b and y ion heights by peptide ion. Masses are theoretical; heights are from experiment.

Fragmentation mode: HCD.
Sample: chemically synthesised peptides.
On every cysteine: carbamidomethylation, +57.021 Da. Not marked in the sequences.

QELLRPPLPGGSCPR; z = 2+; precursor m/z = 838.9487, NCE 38
175.119 19 [y1]
258.108 22 [b2]
272.172 30 [y2]
371.193 22 [b3]
432.202 3 [y3]
519.263 14 [y10^2]
576.256 4 [y5]
597.314 5 [y11^2]
623.351 12 [b12^2]
633.277 3 [y6]
640.378 24 [b5]
653.856 3 [y12^2]
710.398 20 [y13^2]
730.330 22 [y7]
940.467 15 [y9]
947.567 11 [b8]
1037.520 100 [y10]
1245.695 6 [b12]

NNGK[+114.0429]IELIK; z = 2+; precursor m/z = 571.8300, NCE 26
147.113 63 [y1]
229.093 37 [b2]
260.197 28 [y2]
286.115 6 [b3]
373.281 23 [y3]
429.276 4 [y6^2]
442.235 2 [b7^2]
457.787 16 [y7^2]
502.324 35 [y4]
514.809 87 [y8^2]
528.253 11 [b4]
615.408 71 [y5]
641.337 10 [b5]
770.379 8 [b6]
857.545 18 [y6]
883.463 15 [b7]
914.567 100 [y7]
996.547 22 [b8]
1028.610 8 [y8]

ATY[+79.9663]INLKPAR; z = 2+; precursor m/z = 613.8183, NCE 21
173.092 32 [b2]
175.119 10 [y1]
343.209 100 [y3]
416.122 24 [b3]
471.304 65 [y4]
527.776 46 [y8^2]
529.206 36 [b4]
584.388 18 [y5]
643.249 23 [b5]
698.431 46 [y6]
756.333 63 [b6]
811.515 23 [y7]
884.428 27 [b7]
1052.518 8 [b9]
1054.545 14 [y8]

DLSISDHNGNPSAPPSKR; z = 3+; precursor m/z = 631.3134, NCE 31
175.119 10 [y1]
229.118 26 [b2]
244.153 2 [y4^2]
292.679 39 [y5^2]
303.214 1 [y2]
316.150 13 [b3]
328.198 4 [y6^2]
390.246 1 [y3]
420.240 27 [y8^2]
487.299 19 [y4]
527.233 4 [b10^2]
562.794 2 [y11^2]
575.760 1 [b11^2]
584.352 100 [y5]
619.276 2 [b12^2]
631.323 35 [y12^2]
655.389 29 [y6]
688.837 4 [y13^2]
732.353 27 [y14^2]
742.421 14 [y7]
768.352 2 [b7]
788.895 12 [y15^2]
832.411 47 [y16^2]
839.473 29 [y8]
882.395 2 [b8]
939.417 4 [b9]
953.516 1 [y9]
1010.538 4 [y10]
1053.460 30 [b10]
1124.581 4 [y11]
1308.582 3 [b13]

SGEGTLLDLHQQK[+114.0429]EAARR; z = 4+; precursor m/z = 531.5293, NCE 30
145.061 43 [b2]
175.119 4 [y1]
237.151 3 [y4^2]
274.103 16 [b3]
331.125 3 [b4]
413.222 11 [y9^3]
422.741 2 [y6^2]
432.173 2 [b5]
450.916 30 [y10^3]
486.770 8 [y7^2]
489.259 27 [y11^3]
526.953 55 [y12^3]
550.800 21 [y8^2]
564.648 50 [y13^3]
598.331 23 [y14^3]
617.338 81 [y15^3]
619.329 41 [y9^2]
640.318 2 [b12^2]
660.352 11 [y16^3]
675.871 37 [y10^2]
679.359 13 [y17^3]
733.385 100 [y11^2]
789.927 85 [y12^2]
846.469 32 [y13^2]
896.992 3 [y14^2]
925.503 12 [y15^2]

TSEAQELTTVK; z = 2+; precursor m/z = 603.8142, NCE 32
147.113 32 [y1]
189.087 78 [b2]
246.181 18 [y2]
318.130 23 [b3]
347.229 36 [y3]
389.167 11 [b4]
409.735 3 [y7^2]
445.253 4 [y8^2]
448.277 57 [y4]
517.225 2 [b5]
561.361 42 [y5]
646.268 4 [b6]
690.403 63 [y6]
759.352 2 [b7]
818.462 63 [y7]
889.499 100 [y8]
1018.542 60 [y9]
1105.573 14 [y10]

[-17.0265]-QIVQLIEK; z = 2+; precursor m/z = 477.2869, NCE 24
147.113 39 [y1]
225.123 14 [b2]
276.155 46 [y2]
315.695 9 [y5^2]
324.192 47 [b3]
365.229 70 [y6^2]
389.239 42 [y3]
452.250 49 [b4]
502.324 92 [y4]
565.334 50 [b5]
630.382 100 [y5]
678.419 12 [b6]
729.451 38 [y6]

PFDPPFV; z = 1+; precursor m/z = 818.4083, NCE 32
245.128 9 [b2]
265.155 4 [y2]
360.155 14 [b3]
362.207 21 [y3]
457.208 14 [b4]
459.260 100 [y4]
554.261 2 [b5]
574.287 5 [y5]
701.329 6 [b6]

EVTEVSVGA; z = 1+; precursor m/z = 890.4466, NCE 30
147.076 10 [y2]
229.118 31 [b2]
246.145 11 [y3]
330.166 88 [b3]
333.177 8 [y4]
459.209 100 [b4]
558.277 27 [b5]
645.309 11 [b6]

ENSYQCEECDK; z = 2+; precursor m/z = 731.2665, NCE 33
147.113 15 [y1]
244.093 16 [b2]
262.140 21 [y2]
331.125 10 [b3]
422.170 39 [y3]
484.676 5 [y7^2]
494.188 8 [b4]
551.213 39 [y4]
566.208 12 [y8^2]
680.256 27 [y5]
840.286 100 [y6]
968.345 42 [y7]
1131.408 29 [y8]
1218.440 22 [y9]

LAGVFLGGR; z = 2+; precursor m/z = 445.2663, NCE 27
175.119 2 [y1]
185.128 37 [b2]
242.150 29 [b3]
275.161 3 [y5^2]
289.162 18 [y3]
341.218 7 [b4]
402.246 21 [y4]
488.287 2 [b5]
549.314 86 [y5]
648.383 8 [y6]
705.404 100 [y7]
776.441 34 [y8]

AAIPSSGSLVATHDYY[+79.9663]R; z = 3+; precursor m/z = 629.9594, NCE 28
143.081 3 [b2]
256.166 6 [b3]
417.153 2 [y5^2]
467.676 1 [y6^2]
503.195 1 [y7^2]
552.729 2 [y8^2]
581.212 3 [y3]
609.271 1 [y9^2]
652.787 2 [y10^2]
681.298 6 [y11^2]
696.239 4 [y4]
724.814 20 [y12^2]
768.330 29 [y13^2]
816.856 100 [y14^2]
833.298 6 [y5]
873.398 2 [y15^2]
934.345 7 [y6]
1005.383 14 [y7]
1104.451 7 [y8]
1217.535 2 [y9]

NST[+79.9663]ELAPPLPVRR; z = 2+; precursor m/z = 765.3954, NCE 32
175.119 43 [y1]
202.082 11 [b2]
331.220 12 [y2]
417.769 88 [y7^2]
453.288 31 [y8^2]
509.830 35 [y9^2]
512.139 14 [b4]
527.341 22 [y4]
574.351 77 [y10^2]
834.531 100 [y7]
905.568 19 [y8]

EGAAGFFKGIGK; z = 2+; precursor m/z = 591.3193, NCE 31
147.113 23 [y1]
204.134 100 [y2]
258.108 3 [b3]
317.218 15 [y3]
329.146 2 [b4]
374.240 33 [y4]
404.703 3 [b8^2]
433.214 4 [b9^2]
533.235 3 [b6]
680.304 2 [b7]
808.399 9 [b8]
865.420 33 [b9]
978.504 31 [b10]
1035.526 21 [b11]